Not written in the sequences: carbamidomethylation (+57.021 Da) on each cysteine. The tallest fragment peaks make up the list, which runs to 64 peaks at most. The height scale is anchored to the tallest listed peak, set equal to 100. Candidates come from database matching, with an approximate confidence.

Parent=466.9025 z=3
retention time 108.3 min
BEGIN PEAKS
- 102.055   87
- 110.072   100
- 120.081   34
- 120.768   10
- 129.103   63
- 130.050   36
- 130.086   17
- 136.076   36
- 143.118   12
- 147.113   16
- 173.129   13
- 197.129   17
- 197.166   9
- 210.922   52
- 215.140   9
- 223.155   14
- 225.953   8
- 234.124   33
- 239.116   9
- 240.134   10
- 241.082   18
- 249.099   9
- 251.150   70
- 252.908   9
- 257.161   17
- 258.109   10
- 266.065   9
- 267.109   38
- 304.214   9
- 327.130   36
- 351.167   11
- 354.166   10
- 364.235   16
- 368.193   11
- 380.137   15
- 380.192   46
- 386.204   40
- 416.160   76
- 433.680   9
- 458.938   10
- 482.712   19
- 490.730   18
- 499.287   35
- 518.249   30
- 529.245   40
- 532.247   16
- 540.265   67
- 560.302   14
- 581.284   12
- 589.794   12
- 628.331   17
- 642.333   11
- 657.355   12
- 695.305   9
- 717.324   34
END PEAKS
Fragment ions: 416.160 y3 | 529.245 y4 | 642.333 y5 | 257.161 b2 | 386.204 b3 | 499.287 b4 | 628.331 b5 | 240.134 b2-NH3 | 120.081 b2-H2O^2+ | 368.193 b3-H2O | 364.235 ILH internal | 380.192 LHE internal | 102.055 imm. E | 110.072 imm. H
Possible peptides:
1. KQELEEILHEM - 0.99
Elemental formula: C60H99N15O21S
Monoisotopic mass: 1397.6861 Da
Precursor error: -0.3 ppm
Intensity explained: 39%
Protein match: Myosin-11 (MYH11, P35749)
Protein's organism: Homo sapiens
Precursor neutral mass: 1397.686 Da
Specificity: one end was not made by the enzyme
Order taken from the database: K1-Q2, H9-M11

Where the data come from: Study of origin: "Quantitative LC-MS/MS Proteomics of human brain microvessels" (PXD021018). Organism: Homo sapiens. Digested with trypsin. Instrument: Q Exactive HF, HCD.